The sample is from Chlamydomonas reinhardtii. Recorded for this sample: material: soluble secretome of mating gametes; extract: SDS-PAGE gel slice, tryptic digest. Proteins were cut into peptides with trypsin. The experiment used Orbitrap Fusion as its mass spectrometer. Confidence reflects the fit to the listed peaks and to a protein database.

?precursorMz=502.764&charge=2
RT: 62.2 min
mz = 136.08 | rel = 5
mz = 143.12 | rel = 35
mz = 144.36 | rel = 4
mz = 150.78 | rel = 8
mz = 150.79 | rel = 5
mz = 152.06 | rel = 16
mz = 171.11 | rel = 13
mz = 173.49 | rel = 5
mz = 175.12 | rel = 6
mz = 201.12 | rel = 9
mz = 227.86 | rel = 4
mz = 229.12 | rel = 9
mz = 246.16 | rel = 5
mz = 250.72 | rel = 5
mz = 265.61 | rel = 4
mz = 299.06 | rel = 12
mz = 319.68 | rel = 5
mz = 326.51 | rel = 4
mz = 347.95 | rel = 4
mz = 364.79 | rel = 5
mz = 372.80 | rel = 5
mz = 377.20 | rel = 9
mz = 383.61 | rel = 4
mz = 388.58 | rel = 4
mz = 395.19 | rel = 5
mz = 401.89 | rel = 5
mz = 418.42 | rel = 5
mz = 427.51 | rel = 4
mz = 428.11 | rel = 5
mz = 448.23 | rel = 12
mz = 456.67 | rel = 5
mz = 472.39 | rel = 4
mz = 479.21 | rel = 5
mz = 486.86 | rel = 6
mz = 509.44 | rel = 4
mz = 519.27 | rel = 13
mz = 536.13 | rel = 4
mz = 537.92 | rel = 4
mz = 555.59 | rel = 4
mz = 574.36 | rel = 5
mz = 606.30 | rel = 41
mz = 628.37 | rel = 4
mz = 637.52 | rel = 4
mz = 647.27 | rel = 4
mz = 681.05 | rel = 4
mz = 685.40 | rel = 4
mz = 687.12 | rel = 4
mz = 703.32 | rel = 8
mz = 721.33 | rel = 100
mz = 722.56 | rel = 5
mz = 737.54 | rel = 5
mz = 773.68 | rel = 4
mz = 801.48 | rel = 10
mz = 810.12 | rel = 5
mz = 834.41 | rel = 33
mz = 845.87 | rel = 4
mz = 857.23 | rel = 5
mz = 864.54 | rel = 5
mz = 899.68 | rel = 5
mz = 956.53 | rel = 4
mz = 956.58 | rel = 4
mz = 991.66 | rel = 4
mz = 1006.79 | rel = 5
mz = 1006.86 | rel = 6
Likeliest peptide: GLIDSAAMAR
Certainty: 0.99
Monoisotopic mass: 1003.5121 Da
Matched intensity: 53%
Cleavages seen: 8 of 9
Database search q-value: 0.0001
Source protein: phosphoribosylformylglycinamidine synthase (CHLRE_08g364800v5, A8J3Y6)
Position in protein: 802-811
Species: Chlamydomonas reinhardtii
Measured neutral mass: 1003.513 Da
Explained peaks:
mz = 136.08 | rel = 5 | label = ?
mz = 143.12 | rel = 35 | label = a2
mz = 144.36 | rel = 4 | label = ?
mz = 150.78 | rel = 8 | label = ?
mz = 150.79 | rel = 5 | label = ?
mz = 152.06 | rel = 16 | label = ?
mz = 171.11 | rel = 13 | label = b2
mz = 173.49 | rel = 5 | label = ?
mz = 175.12 | rel = 6 | label = y1
mz = 201.12 | rel = 9 | label = int ID-CO
mz = 227.86 | rel = 4 | label = ?
mz = 229.12 | rel = 9 | label = int ID
mz = 246.16 | rel = 5 | label = y2
mz = 250.72 | rel = 5 | label = ?
mz = 265.61 | rel = 4 | label = ?
mz = 299.06 | rel = 12 | label = ?
mz = 319.68 | rel = 5 | label = ?
mz = 326.51 | rel = 4 | label = ?
mz = 347.95 | rel = 4 | label = ?
mz = 364.79 | rel = 5 | label = ?
mz = 372.80 | rel = 5 | label = ?
mz = 377.20 | rel = 9 | label = y3
mz = 383.61 | rel = 4 | label = ?
mz = 388.58 | rel = 4 | label = ?
mz = 395.19 | rel = 5 | label = ?
mz = 401.89 | rel = 5 | label = ?
mz = 418.42 | rel = 5 | label = ?
mz = 427.51 | rel = 4 | label = ?
mz = 428.11 | rel = 5 | label = ?
mz = 448.23 | rel = 12 | label = y4
mz = 456.67 | rel = 5 | label = ?
mz = 472.39 | rel = 4 | label = ?
mz = 479.21 | rel = 5 | label = ?
mz = 486.86 | rel = 6 | label = ?
mz = 509.44 | rel = 4 | label = ?
mz = 519.27 | rel = 13 | label = y5
mz = 536.13 | rel = 4 | label = ?
mz = 537.92 | rel = 4 | label = ?
mz = 555.59 | rel = 4 | label = ?
mz = 574.36 | rel = 5 | label = ?
mz = 606.30 | rel = 41 | label = y6
mz = 628.37 | rel = 4 | label = ?
mz = 637.52 | rel = 4 | label = ?
mz = 647.27 | rel = 4 | label = ?
mz = 681.05 | rel = 4 | label = ?
mz = 685.40 | rel = 4 | label = ?
mz = 687.12 | rel = 4 | label = ?
mz = 703.32 | rel = 8 | label = y7-H2O
mz = 721.33 | rel = 100 | label = y7
mz = 722.56 | rel = 5 | label = ?
mz = 737.54 | rel = 5 | label = ?
mz = 773.68 | rel = 4 | label = ?
mz = 801.48 | rel = 10 | label = ?
mz = 810.12 | rel = 5 | label = ?
mz = 834.41 | rel = 33 | label = y8
mz = 845.87 | rel = 4 | label = ?
mz = 857.23 | rel = 5 | label = ?
mz = 864.54 | rel = 5 | label = ?
mz = 899.68 | rel = 5 | label = ?
mz = 956.53 | rel = 4 | label = ?
mz = 956.58 | rel = 4 | label = ?
mz = 991.66 | rel = 4 | label = ?
mz = 1006.79 | rel = 5 | label = ?
mz = 1006.86 | rel = 6 | label = ?